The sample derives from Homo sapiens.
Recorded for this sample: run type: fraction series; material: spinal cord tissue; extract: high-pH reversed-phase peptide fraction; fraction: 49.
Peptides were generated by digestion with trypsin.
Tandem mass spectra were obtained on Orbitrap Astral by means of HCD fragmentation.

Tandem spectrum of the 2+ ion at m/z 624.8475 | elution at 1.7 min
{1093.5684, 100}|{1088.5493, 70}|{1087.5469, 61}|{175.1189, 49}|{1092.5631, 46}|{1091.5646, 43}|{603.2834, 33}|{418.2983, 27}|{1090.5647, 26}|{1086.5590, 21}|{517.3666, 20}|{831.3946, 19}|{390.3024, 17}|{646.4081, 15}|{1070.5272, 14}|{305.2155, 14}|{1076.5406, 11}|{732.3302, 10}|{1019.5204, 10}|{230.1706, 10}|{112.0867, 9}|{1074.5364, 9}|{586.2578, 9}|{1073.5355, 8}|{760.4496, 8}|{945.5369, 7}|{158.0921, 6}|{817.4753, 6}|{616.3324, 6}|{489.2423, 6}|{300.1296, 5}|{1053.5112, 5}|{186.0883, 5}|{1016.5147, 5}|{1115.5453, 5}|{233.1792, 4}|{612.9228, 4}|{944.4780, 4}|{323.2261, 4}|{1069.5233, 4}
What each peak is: immonium R-NH3 = 112.0867, y1-NH3 = 158.0921, y1 = 175.1189, internal NGQ = 300.1296, cleaved tag = 305.2155, a1 = 390.3024, b1 = 418.2983, y4 = 489.2423, b2 = 517.3666, y5-NH3 = 586.2578, y5 = 603.2834, precursor-NH3^2 = 616.3324, b3 = 646.4081, y6 = 732.3302, b4 = 760.4496, b5 = 817.4753, y7 = 831.3946, b6 = 945.5369
Assignment: (tmtpro)-IVENGQER
Confidence in the match: very strong
Formula: C46[13C]7H90N14[15N]2O18
Theoretical neutral mass: 1247.6795 Da
Explained intensity: 36%
Bond coverage: 7 of 7
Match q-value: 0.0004
Residues the ladder does not order: none